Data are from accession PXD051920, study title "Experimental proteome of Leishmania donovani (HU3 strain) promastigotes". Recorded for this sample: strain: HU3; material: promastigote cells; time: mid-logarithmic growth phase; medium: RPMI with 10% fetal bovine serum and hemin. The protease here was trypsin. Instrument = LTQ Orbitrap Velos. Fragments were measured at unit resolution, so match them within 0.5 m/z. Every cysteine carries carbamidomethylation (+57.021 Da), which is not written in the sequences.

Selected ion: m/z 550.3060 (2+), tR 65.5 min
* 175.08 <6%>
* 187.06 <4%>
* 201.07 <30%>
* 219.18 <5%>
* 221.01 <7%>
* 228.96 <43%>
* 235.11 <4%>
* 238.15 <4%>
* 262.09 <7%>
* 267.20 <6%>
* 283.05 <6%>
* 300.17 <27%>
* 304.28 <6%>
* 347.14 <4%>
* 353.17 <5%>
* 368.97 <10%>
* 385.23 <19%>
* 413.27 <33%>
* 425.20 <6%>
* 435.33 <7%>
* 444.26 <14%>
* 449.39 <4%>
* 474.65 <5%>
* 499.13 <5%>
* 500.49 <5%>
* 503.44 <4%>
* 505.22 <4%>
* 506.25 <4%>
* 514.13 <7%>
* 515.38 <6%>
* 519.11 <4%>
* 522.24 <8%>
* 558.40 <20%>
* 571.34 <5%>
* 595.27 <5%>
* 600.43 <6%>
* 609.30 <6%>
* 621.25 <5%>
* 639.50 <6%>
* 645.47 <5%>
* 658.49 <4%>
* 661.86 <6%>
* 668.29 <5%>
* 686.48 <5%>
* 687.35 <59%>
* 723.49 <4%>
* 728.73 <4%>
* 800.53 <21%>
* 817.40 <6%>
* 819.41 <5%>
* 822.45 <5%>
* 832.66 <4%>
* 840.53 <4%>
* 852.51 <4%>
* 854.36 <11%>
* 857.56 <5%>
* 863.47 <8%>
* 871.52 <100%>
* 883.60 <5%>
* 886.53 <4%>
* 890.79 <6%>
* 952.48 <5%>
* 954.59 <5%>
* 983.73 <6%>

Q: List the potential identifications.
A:
1) VEAIENPSLK (confident)

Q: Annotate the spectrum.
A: 871.52 y8, 687.35 y6, 228.96 b2, 413.27 b4, 201.07 a2, 300.17 b3, 800.53 y7, 558.40 y5, 385.23 a4, 444.26 y4, 822.45 b8-H2O, 840.53 b8

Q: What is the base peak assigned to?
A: The ion y8 gives the peak at m/z 871.52; it corresponds to the last 8 residues (AIENPSLK), charge 1+.

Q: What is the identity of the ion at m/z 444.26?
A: Ion y4 is the peak at m/z 444.26: the last 4 residues (PSLK), charge 1+.

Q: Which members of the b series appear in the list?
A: b2, b3, b4 and b8.